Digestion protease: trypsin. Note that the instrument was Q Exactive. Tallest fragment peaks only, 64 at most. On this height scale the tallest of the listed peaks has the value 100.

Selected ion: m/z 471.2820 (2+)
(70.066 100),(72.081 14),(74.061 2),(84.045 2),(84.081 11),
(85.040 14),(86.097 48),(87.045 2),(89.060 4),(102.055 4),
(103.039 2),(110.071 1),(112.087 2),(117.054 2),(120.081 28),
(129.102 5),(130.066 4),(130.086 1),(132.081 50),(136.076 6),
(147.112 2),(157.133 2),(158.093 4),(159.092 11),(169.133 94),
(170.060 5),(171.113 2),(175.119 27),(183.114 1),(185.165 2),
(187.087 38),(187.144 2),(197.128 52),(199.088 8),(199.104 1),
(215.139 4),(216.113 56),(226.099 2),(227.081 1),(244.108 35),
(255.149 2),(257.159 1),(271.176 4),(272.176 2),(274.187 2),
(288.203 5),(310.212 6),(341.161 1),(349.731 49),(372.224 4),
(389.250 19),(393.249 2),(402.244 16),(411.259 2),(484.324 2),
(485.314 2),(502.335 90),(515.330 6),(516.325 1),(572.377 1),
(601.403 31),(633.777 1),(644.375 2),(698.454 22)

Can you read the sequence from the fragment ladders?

The 2+ precursor at m/z 471.2820 corresponds to a neutral mass of 940.549 Da.

The y-ion series, read from the C-terminus, with a start of 19.018 (water plus a proton):
y1 175.119: +156.101 = R
y2 288.203: +113.084 = L/I
y3 389.250: +101.047 = T
y4 502.335: +113.085 = L/I
y5 601.403: +99.068 = V
y6 698.454: +97.051 = P
From the final y ion to the whole peptide (MH+): 243.10 = a gap that fits D + K, or D + Q, or E + N, or G + W (order open)

We read the b series from the N-terminus, starting from a proton (1.007):
b2 244.108: +243.101 = a gap that fits D + Q, or E + N, or G + W (order open)
b3 341.161: +97.053 = P

That gives [243.101 Da]PVLTLR; these steps do not settle the rest. Mass does not tell L from I, so L stands for either.

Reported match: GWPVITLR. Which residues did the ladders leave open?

GW weighs 243.101, for the gap of 243.101.
The peptide's calculated mass is 940.549 Da.

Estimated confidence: confident, 99%
Labelled peaks:
mz,ion
70.066,imm. P
169.133,internal PV-CO
502.335,y4
216.113,a2
197.128,internal PV
349.731,y6 2+
86.097,imm. L/I
244.108,b2
601.403,y5
175.119,y1
698.454,y6
389.250,y3
72.081,imm. V
159.092,imm. W
310.212,internal PVI
288.203,y2
158.093,y1-NH3
372.224,y3-NH3
271.176,y2-NH3
215.139,internal IT
411.259,internal PVIT
74.061,imm. T
484.324,y4-H2O
187.144,internal IT-CO
112.087,imm. R-NH3
226.099,b2-H2O
341.161,b3